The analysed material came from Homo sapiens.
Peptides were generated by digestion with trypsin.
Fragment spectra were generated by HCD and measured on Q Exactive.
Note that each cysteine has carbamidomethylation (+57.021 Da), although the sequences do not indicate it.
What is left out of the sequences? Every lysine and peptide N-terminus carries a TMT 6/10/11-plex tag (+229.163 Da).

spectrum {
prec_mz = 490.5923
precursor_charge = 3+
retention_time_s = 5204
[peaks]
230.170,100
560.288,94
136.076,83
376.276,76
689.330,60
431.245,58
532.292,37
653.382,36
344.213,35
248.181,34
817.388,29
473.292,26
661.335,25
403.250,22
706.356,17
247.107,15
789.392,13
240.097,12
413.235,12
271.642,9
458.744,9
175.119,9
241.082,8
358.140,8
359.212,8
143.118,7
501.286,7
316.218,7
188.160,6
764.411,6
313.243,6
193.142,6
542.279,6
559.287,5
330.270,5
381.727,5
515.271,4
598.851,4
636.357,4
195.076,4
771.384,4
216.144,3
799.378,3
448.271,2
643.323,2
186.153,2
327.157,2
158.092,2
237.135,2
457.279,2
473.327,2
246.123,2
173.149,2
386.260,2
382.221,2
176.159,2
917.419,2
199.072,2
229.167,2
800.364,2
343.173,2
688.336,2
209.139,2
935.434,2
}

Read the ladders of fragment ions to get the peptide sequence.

Given a precursor m/z of 490.5923 and a charge of 3+, the neutral mass equals 1468.755 Da.

Here is the b series, read from the N-terminus and starting from a proton (1.007):
b1 344.213: +343.206 = N with the terminal +229.16
b2 431.245: +87.032 = S
b3 560.288: +129.043 = E
b4 689.330: +129.042 = E
b5 817.388: +128.058 = Q
From the final b ion to the whole peptide (MH+ minus water): 634.36 = residues not identified by this step

The steps fix NSEEQ(634.36 Da), where a mass stands for residues that they leave open.

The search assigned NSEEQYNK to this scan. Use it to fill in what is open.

YNK(+229.16) accounts for the 634.36 gap (calc. 634.364).
Whole peptide: calculated 1468.756 Da, measured 1468.755.

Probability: 99%
Annotation: y1 (376.276), y3 (653.382), b1 (344.213), b2 (431.245), b3 (560.288), b4 (689.330), b5 (817.388), y2-NH3 (473.292), y3-NH3 (636.357), y4-NH3 (764.411), b2-H2O (413.235), b3-H2O (542.279), b5-H2O (799.378), b5-NH3 (800.364), a1 (316.218), a2 (403.250), a3 (532.292), a4 (661.335), a5 (789.392), Imm-Y (136.076), intact tag (230.170)